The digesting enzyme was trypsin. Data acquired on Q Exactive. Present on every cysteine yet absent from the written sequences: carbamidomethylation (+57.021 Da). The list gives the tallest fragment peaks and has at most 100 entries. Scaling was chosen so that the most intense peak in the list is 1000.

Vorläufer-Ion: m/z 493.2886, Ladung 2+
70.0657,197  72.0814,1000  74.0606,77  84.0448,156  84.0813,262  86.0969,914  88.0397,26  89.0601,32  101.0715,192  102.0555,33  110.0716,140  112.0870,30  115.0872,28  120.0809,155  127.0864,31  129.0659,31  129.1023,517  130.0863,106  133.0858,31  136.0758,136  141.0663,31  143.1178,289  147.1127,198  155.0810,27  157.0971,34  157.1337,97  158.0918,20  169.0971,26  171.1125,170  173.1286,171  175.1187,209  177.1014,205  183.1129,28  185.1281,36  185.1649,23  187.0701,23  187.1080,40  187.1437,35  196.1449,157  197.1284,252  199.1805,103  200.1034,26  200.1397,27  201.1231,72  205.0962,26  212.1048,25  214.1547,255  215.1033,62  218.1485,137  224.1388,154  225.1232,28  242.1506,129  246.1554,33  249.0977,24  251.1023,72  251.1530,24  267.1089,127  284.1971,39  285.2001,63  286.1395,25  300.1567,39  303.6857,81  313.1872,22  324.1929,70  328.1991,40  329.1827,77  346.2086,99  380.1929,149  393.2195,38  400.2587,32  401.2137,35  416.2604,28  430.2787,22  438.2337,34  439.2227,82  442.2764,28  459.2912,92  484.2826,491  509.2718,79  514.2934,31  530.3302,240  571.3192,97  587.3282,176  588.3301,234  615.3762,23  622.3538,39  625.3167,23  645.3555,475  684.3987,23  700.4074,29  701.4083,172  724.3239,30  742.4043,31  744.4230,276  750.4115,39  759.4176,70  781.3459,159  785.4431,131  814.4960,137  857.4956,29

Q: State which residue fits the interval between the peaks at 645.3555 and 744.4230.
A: Gap of 99.0675 observed, consistent with residue mass 99.0684 for valine (V).

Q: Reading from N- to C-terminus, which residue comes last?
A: Lysine [K].

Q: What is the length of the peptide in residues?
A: 9 amino acid residues.

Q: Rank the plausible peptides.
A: QLVDALQAK
Estimated probability: 99%

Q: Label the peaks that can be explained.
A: Imm-V 72.0814; Imm-Q-NH3 84.0448; Imm-K-NH3 84.0813; Imm-L/I 86.0969; Imm-D 88.0397; a1 101.0715; y1-H2O 129.1023; y1-NH3 130.0863; y1 147.1127; int. AL-CO 157.1337; int. AL 185.1281; int. DA 187.0701; int. VD-CO 187.1080; int. QA 200.1034; y2-H2O 200.1397; y2-NH3 201.1231; a2 214.1547; int. VD 215.1033; y2 218.1485; b2-H2O 224.1388; b2-NH3 225.1232; b2 242.1506; int. VDA 286.1395; int. DAL 300.1567; int. ALQ 313.1872; b3-NH3 324.1929; y3-H2O 328.1991; y3-NH3 329.1827; y3 346.2086; b4-H2O 438.2337; b4-NH3 439.2227; y4 459.2912; precursor-H2O++ 484.2826; b5-H2O 509.2718; y5 530.3302; b6-H2O 622.3538; y6 645.3555; y7 744.4230; b7-H2O 750.4115; y8 857.4956
Another precursor seems to contribute: AVLLGNAAVR (2+), giving b2 171.1125; y1 175.1187; b3 284.1971; y4 416.2604; y6 587.3282; y7 700.4074